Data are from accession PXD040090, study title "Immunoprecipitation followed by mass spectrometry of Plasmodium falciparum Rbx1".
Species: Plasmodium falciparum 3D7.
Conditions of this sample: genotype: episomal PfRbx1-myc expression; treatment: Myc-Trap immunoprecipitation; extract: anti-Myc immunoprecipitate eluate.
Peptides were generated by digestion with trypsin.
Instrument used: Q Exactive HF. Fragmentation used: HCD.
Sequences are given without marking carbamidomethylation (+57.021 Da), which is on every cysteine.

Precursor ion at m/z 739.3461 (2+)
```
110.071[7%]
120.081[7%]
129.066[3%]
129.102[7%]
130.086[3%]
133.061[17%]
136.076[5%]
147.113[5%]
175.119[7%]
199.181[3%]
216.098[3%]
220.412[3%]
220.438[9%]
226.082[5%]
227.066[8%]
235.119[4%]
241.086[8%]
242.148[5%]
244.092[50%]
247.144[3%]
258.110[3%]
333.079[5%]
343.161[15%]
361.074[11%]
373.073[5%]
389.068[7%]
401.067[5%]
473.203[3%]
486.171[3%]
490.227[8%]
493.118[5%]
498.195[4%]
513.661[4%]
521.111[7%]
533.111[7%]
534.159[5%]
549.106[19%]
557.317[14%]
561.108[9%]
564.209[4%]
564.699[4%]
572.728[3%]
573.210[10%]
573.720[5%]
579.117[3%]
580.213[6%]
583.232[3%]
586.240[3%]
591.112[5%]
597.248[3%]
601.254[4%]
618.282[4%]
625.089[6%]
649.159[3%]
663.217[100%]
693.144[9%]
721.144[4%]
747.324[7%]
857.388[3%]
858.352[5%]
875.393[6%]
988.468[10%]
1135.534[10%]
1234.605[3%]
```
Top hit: DQVFLQEQNNDK
Certainty: almost certain, 99%
Formula: C62H96N18O24; Precursor mass error: -4.6 ppm; Share of listed intensity explained: 30%; Cleavages seen: 7 of 11; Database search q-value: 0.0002; Organism: Plasmodium falciparum; Measured neutral mass: 1476.678 Da; Order taken from the database: D1-Q2, L5-Q6, N9-D11
Peak assignments:
| m/z | ion |
|---|---|
| 120.08 | imm. F |
| 129.10 | y1-18 |
| 130.09 | y1-17 |
| 147.11 | y1 |
| 216.10 | a2 |
| 226.08 | b2-18 |
| 227.07 | b2-17 |
| 244.09 | b2 |
| 343.16 | b3 |
| 473.20 | b4-17 |
| 490.23 | b4 |
| 601.25 | y5-17 |
| 618.28 | y5 |
| 747.32 | y6 |
| 858.35 | y7-17 |
| 988.47 | b8 |
| 1135.53 | y9 |
| 1234.61 | y10 |